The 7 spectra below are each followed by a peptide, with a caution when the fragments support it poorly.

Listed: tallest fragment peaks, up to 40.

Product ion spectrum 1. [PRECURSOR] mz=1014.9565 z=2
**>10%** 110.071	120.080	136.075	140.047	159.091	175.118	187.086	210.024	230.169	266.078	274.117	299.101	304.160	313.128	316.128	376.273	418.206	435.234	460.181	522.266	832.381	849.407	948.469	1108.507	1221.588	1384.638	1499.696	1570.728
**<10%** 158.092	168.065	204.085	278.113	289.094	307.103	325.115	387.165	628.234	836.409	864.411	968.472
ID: none found

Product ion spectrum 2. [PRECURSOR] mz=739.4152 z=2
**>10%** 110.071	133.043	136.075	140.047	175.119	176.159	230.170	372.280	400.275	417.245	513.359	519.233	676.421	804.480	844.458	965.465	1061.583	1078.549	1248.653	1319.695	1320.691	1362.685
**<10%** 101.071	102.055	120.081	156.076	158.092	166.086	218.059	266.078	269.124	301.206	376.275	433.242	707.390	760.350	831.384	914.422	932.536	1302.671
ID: no peptide assigned

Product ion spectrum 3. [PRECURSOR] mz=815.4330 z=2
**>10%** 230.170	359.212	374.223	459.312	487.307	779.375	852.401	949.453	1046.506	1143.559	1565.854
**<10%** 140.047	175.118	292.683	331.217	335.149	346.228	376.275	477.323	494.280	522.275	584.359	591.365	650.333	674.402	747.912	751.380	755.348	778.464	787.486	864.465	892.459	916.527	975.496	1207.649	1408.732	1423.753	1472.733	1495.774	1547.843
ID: (+229.16)-GSLPPPPPPPEC(+57.02)R
Match confidence: 0.98
Matched peaks:
mz,ion
175.118,y1
335.149,y2
755.348,y6
852.401,y7
949.453,y8
1046.506,y9
1143.559,y10
374.223,b2
487.307,b3
584.359,b4
778.464,b6
346.228,a2
459.312,a3
230.170,whole tag

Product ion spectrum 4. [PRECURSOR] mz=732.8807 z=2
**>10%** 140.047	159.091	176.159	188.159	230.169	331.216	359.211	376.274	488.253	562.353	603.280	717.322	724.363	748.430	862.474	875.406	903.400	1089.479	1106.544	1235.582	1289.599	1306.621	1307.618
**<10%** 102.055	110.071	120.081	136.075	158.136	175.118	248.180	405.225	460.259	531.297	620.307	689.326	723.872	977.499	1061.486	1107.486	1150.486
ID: (+229.16)-EEDNWWK(+229.16)
Match confidence: 0.95
Matched peaks:
mz,ion
376.274,y1
562.353,y2
748.430,y3
862.474,y4
977.499,y5
1106.544,y6
359.211,b1
488.253,b2
603.280,b3
717.322,b4
903.400,b5
1089.479,b6
331.216,a1
460.259,a2
689.326,a4
875.406,a5
1061.486,a6
723.872,p-H2O²⁺
724.363,p-NH3²⁺
102.055,immonium E
159.091,immonium W
230.169,whole tag

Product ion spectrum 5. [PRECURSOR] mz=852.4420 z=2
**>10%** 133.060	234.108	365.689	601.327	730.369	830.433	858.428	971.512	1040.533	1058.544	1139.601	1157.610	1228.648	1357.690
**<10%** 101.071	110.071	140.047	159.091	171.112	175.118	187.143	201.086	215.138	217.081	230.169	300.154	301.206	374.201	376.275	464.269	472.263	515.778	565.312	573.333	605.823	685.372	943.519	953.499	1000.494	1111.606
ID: no peptide assigned

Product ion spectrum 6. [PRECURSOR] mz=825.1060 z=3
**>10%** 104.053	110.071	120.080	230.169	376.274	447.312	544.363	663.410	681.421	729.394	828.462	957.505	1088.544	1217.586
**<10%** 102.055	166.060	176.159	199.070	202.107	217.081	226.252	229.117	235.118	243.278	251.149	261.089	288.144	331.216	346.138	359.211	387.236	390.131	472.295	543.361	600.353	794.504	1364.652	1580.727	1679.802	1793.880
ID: no confident match

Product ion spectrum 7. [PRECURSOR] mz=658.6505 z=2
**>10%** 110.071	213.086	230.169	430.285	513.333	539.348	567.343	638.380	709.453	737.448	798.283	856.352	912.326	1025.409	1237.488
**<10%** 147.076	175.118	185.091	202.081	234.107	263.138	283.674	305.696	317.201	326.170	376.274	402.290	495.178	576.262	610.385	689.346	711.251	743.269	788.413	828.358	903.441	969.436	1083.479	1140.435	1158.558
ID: unassigned

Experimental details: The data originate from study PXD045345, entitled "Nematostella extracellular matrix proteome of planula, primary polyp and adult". The analysed material came from Nematostella vectensis. The proteins were cleaved with trypsin. Instrument = Q Exactive.